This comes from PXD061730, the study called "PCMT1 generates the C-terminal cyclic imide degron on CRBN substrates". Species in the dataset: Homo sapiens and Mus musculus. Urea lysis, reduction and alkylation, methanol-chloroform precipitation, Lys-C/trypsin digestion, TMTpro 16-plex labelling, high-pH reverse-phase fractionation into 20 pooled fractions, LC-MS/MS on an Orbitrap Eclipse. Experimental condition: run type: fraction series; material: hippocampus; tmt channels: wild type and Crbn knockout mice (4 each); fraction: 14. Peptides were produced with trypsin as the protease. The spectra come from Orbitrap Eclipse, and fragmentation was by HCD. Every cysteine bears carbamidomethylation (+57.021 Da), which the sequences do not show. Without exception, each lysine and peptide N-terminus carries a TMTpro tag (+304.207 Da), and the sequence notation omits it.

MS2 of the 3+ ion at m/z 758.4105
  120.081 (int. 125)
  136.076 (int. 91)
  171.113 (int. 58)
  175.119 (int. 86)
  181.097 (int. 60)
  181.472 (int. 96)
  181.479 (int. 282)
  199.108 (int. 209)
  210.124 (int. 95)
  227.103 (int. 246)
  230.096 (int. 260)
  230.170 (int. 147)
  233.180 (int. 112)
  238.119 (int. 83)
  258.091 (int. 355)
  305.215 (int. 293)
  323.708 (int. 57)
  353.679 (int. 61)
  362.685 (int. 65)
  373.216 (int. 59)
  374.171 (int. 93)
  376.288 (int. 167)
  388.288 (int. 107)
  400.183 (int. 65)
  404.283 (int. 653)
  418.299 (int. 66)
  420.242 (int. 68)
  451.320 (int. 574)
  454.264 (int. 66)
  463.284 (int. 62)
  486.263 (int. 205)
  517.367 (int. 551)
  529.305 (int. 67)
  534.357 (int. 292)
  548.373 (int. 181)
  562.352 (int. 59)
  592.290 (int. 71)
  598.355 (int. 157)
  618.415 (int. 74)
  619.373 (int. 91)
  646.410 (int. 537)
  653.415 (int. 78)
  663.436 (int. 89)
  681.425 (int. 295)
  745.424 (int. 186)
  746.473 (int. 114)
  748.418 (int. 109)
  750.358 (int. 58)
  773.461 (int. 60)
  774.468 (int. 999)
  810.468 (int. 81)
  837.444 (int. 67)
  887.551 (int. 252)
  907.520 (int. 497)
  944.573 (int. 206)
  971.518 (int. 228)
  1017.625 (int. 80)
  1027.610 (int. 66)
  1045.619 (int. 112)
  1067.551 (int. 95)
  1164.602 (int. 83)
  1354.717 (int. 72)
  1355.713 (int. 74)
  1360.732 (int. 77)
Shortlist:
#1 VIEQLGTPCPEFM(ox)K [0.99]
Modified residues: oxidation on M13 | Chemical formula: C89[13C]14H167N19[15N]4O29S2 | Calculated mass: 2272.2093 Da | Measured neutral mass: 2272.210 Da | Order not fixed by the main ion series: P8-C9, P10-E11
Labelled peaks: 120.08 F immonium; 171.11 internal LG; 181.10 internal TP-H2O; 199.11 internal TP; 227.10 internal PE; 230.10 internal PC-CO; 258.09 internal PC; 305.22 whole tag; 373.22 y3²⁺; 374.17 internal PEF; 376.29 a1; 404.28 b1; 451.32 y1; 454.26 y5-CH4SO²⁺; 486.26 y5²⁺; 517.37 b2; 534.36 y2-CH4SO; 598.36 y2; 618.42 a3; 646.41 b3; 681.43 y3-CH4SO; 745.42 y3; 746.47 a4; 774.47 b4; 810.47 y4-CH4SO; 887.55 b5; 907.52 y5-CH4SO; 944.57 b6; 971.52 y5; 1017.63 a7; 1027.61 b7-H2O; 1045.62 b7; 1067.55 y6-CH4SO; 1164.60 y7-CH4SO